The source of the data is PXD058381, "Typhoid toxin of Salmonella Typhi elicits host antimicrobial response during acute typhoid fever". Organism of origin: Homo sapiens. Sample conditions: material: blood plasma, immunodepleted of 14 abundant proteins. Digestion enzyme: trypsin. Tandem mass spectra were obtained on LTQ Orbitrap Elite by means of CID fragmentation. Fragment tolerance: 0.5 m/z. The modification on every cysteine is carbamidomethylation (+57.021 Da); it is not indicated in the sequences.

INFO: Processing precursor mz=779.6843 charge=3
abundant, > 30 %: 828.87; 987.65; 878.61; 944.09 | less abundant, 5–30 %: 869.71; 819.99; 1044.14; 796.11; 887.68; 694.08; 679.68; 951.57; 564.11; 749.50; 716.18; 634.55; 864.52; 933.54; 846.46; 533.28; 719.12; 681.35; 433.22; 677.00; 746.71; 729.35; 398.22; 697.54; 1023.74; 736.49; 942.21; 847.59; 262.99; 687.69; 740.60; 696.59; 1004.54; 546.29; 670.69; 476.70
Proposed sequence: unknown
Measured neutral mass: 2336.031 Da